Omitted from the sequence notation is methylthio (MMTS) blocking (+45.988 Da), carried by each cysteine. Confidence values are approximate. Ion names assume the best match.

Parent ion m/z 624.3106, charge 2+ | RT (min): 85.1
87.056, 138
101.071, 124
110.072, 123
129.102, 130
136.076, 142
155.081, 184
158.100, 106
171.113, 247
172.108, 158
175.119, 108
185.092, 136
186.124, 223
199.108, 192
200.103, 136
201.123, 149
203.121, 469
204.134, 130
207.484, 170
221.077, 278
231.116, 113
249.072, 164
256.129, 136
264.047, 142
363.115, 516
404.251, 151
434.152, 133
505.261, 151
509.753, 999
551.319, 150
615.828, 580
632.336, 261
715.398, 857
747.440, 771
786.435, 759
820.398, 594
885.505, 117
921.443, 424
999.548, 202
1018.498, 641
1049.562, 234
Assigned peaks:
505.26,y5
715.40,y7 +PI
786.44,y8 +A
885.51,y9 +V
999.55,y10 +N
249.07,b2 +VC
363.12,b3 +N
129.10,y1-H2O
221.08,a2
434.15,internal CNVA
87.06,imm. N
Match: VCNVAPIAGETK
ID confidence: fairly confident
Elemental formula: C52H90N14O17S2; Bond coverage: 5 of 11; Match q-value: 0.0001; Taxon: Mus musculus; Neutral mass: 1246.607 Da; Stretches of unproven order: V1-C2, P6-I7, A8-K12
Looks chimeric with: QASSQPVFSLGK, charge 2, m/z 624.83; its peaks: b2 200.10, y2 204.13, y4 404.25, y5 551.32, y7 747.44, y10 1049.56

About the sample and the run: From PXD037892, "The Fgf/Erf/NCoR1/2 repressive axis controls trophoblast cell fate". Organism: Mus musculus. The sample: strain: TSGFP trophoblast stem cell line; material: trophoblast stem cells; genotype: Tbl1x-3xFlag overexpression; treatment: PD0325901; dose: 3 µM; extract: anti-FLAG co-immunoprecipitation of nuclear extract, on-bead digest; method: Q Exactive HF. The digesting enzyme was trypsin. Fragmentation technique: HCD.